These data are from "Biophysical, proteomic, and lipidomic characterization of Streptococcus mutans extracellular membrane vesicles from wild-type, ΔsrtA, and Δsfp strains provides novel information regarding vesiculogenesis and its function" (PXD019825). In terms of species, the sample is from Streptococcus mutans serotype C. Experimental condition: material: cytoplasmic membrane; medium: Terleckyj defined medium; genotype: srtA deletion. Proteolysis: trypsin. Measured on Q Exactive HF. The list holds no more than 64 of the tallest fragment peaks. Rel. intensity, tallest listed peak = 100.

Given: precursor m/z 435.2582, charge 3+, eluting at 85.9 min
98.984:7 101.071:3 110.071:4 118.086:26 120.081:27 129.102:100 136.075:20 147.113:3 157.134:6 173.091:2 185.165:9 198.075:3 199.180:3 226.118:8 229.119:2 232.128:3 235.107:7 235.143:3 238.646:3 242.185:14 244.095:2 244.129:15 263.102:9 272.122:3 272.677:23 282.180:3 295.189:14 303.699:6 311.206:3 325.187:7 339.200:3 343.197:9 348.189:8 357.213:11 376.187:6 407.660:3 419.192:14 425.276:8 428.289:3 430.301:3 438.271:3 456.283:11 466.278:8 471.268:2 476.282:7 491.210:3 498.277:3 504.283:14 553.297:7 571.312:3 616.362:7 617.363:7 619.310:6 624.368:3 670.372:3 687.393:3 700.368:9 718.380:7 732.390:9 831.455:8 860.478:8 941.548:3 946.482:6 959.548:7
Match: LKDFLDKVLNV - very high
Modified residues: none
Molecular formula: C61H102N14O17
Monoisotopic mass: 1302.7547 Da
Mass error: -1.5 ppm
Explained intensity: 35%
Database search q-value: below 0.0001
Protein's organism: Streptococcus mutans
Measured neutral mass: 1302.753 Da
Order taken from the database: L1-K2
Fragment matches: 118.086 [y1+]; 120.081 [F immonium]; 232.128 [y2+]; 242.185 [b2+]; 244.129 [b4-NH3++]; 339.200 [b3-H2O+]; 343.197 [DKV internal]; 357.213 [b3+]; 376.187 [DFL internal]; 456.283 [LDKV internal]; 471.268 [b8-H2O++]; 476.282 [a4+]; 491.210 [DFLD internal]; 504.283 [b4+]; 617.363 [b5+]; 670.372 [y6-NH3+]; 687.393 [y6+]; 732.390 [b6+]; 860.478 [b7+]; 941.548 [b8-H2O+]; 959.548 [b8+]